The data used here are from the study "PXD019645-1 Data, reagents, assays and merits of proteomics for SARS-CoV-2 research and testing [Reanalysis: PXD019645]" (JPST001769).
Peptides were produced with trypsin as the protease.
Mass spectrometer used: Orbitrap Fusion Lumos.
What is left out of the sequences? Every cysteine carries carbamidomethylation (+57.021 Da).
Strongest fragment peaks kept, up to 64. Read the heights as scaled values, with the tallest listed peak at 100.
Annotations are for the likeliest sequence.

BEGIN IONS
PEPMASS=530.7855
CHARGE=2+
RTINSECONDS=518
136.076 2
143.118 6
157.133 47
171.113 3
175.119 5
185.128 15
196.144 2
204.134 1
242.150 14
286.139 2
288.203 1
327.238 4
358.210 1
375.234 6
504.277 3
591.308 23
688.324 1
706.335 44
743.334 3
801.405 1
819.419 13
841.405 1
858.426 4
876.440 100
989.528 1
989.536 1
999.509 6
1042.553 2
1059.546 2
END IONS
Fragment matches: 175.12 -> y1 +R, 288.20 -> y2 +I, 375.23 -> y3 +S, 504.28 -> y4 +E, 591.31 -> y5 +S, 706.34 -> y6 +D, 819.42 -> y7 +L, 876.44 -> y8 +G, 989.53 -> y9 +L, 185.13 -> b2 +AL, 242.15 -> b3 +G, 358.21 -> y3-NH3, 688.32 -> y6-H2O, 801.41 -> y7-H2O, 858.43 -> y8-H2O, 157.13 -> a2, 143.12 -> internal LG-CO, 171.11 -> internal LG, 286.14 -> internal GLD
Peptide: ALGLDSESIR, 99%
Chemical formula: C44H77N13O17
Precursor mass error: +0.4 ppm
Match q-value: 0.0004
Observed mass: 1059.556 Da
Residues the ladder does not order: none